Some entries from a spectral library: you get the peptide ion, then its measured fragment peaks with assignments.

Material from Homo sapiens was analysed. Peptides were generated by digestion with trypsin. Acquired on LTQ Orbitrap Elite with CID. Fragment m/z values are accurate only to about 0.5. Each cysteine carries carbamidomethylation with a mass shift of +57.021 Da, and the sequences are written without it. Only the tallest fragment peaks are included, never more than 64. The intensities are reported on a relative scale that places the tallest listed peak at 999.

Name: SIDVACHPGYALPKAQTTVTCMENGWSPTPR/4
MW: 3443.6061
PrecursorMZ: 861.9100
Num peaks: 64
272.24 113 y(2)
470.37 519 y(4)
471.32 221 y(4) isotope
557.30 999 y(5)
558.37 225 y(5) isotope
559.29 98
664.88 161
698.62 110
704.77 162 b(20)+++
721.28 191 y(19)+++
722.17 98
743.21 221 y(6)
791.85 181
800.63 367 y(7)
802.01 179
826.04 268
829.37 142
895.63 113
901.70 629 b(25)+++
902.52 680
914.49 232 y(8)
933.93 148 y(25)+++
948.64 285
949.39 404
954.51 619
955.19 190
956.22 203 b(18)++
957.06 104
957.98 365
958.71 113
963.91 864 b(26)+++
964.66 480
971.96 147
976.69 118
980.63 175
986.66 787
987.80 314
992.70 729 b(27)+++
993.34 500
1005.83 439 b(19)++
1006.70 260
1014.67 113
1027.74 120
1044.71 136
1053.01 475
1054.08 189
1056.28 215 b(20)++
1059.07 654
1065.70 214
1082.64 213 b(10)-H2O or y(29)+++
1088.06 121
1091.16 193 b(30)+++
1136.50 344 b(21)++
1172.26 131
1181.61 129
1201.72 245 b(22)++
1267.02 163
1284.84 183 b(12)
1322.94 177 y(24)-H2O++ or b(24)++
1343.77 192
1352.11 426 b(25)++
1353.01 164
1424.32 165
1480.88 115
Assignment confidence: very strong, 99%

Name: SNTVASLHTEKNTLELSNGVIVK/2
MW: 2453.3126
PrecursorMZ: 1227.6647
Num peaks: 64
716.44 547 y(7)
723.36 266
829.40 458 y(8)
840.51 307
904.37 295
911.48 435 b(9)
936.49 262
938.89 488
958.35 671
959.04 307
972.84 372
977.69 277
991.39 287 y(18)++
992.03 262
1017.78 322
1022.49 573 b(10)-H2O
1023.43 350 b(10)-H2O isotope
1025.67 682
1026.73 477
1027.76 606
1031.08 722
1034.83 279
1040.56 813 b(10)
1041.46 450 b(10) isotope
1045.52 261
1048.89 772
1054.60 295 y(10)-NH3
1064.18 332
1078.70 339
1089.62 275
1096.51 999
1109.59 350
1145.95 348
1147.17 283
1150.61 267 b(11)-H2O
1154.66 575
1168.72 393 b(11)
1172.73 602 y(11)
1286.81 657 y(12)
1288.58 266
1349.85 263
1365.84 352
1383.83 261 b(13)
1414.90 383 y(13)
1415.73 428
1478.81 337 b(14)-H2O
1497.92 261
1525.72 613
1543.78 458 y(14)
1609.17 412
1625.79 938 b(15)
1644.96 708 y(15)
1645.83 362 y(15) isotope
1650.94 295
1678.93 304
1695.08 303
1721.79 315
1737.84 271
1738.94 712 b(16)
1739.85 581 b(16) isotope
1746.23 438
1782.03 830 y(16)
1895.01 390 y(17)
1982.96 337
Assignment confidence: very strong, 99%